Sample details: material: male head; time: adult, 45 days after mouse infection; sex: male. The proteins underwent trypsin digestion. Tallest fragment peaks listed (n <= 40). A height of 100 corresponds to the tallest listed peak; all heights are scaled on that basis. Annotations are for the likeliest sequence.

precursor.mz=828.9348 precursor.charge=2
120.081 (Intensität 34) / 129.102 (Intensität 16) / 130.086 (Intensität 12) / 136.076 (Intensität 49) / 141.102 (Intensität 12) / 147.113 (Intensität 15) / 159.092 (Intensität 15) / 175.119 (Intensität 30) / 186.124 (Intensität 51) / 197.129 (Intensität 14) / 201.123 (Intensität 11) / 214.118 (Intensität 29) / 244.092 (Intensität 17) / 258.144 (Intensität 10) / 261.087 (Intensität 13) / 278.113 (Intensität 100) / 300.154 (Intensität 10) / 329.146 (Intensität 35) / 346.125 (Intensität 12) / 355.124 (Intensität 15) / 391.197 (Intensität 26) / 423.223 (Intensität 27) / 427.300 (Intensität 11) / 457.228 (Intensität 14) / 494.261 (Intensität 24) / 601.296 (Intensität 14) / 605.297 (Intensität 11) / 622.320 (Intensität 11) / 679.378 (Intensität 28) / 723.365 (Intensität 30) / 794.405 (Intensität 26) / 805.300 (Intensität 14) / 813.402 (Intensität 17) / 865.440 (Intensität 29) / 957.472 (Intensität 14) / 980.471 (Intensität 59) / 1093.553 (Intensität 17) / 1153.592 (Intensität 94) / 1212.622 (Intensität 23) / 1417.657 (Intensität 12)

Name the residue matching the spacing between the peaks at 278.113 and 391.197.
The step is 113.084; leucine or isoleucine (L/I) has residue mass 113.084 and matches it.

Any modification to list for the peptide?
No modification to report.

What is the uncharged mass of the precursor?
First m/z − 1.00728, then × 2: 1655.855 Da.

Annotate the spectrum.
y1 at 175.12 | y5 at 679.38 | y6 at 794.41 | y7 at 957.47 | y9 at 1153.59 | b2 at 278.11 | b3 at 391.20 | b2-NH3 at 261.09 | imm(Y) at 136.08

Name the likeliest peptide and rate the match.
{"YNLLPVYDYLVER": "confident"}

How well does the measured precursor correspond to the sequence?
The error is -0.5 ppm relative to the theoretical m/z of 828.9352.

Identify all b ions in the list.
b2 and b3.

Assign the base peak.
The ion observed at m/z 278.113 is b2. It represents the first 2 residues (YN), charge 1+.